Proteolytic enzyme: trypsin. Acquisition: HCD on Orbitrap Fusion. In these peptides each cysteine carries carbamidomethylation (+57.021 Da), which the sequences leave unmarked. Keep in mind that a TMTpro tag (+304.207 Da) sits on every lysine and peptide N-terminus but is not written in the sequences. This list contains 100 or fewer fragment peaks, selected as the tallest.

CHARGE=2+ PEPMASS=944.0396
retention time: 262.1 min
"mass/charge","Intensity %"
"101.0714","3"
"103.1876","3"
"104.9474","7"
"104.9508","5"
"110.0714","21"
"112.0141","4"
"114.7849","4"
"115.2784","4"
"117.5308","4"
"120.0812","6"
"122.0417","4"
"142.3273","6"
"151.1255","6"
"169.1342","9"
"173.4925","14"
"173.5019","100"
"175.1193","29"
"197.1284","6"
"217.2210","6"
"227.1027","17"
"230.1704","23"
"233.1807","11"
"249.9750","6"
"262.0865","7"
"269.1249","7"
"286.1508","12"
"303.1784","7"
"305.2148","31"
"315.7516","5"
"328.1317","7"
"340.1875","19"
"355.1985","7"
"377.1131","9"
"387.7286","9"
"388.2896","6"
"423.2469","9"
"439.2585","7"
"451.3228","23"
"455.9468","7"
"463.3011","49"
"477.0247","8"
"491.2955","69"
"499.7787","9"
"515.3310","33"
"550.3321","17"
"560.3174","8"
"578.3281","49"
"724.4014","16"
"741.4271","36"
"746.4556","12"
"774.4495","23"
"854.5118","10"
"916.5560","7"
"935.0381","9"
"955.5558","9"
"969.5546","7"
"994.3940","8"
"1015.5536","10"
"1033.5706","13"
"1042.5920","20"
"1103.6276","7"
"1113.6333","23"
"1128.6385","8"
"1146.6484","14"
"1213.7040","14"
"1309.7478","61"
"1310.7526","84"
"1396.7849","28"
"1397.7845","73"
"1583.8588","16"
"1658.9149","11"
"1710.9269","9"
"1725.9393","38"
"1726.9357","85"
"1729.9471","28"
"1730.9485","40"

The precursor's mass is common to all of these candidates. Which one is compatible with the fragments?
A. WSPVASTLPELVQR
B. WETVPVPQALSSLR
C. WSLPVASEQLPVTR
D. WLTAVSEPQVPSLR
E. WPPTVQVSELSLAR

Option A.

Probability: 99%
Interpreted peaks: 1310.7526 is y12 13C, 491.2955 is b1, 1309.7478 is y12, 578.3281 is b2, 463.3011 is a1, 741.4271 is y6, 515.3310 is y4, 305.2148 is whole tag, 175.1193 is y1, 1396.7849 is y13, 1113.6333 is y10, 774.4495 is b4, 1042.5920 is y9, 340.1875 is LPE internal, 550.3321 is a2, 724.4014 is y6-NH3, 1146.6484 is b8, 1033.5706 is b7, 746.4556 is a4, 286.1508 is y2-NH3, 1015.5536 is b7-H2O, 854.5118 is y7, 955.5558 is y8, 935.0381 is prec-H2O(2+), 1128.6385 is b8-H2O, 560.3174 is b2-H2O, 439.2585 is PELV internal, 355.1985 is SPVA internal, 303.1784 is y2, 101.0714 is imm(Q)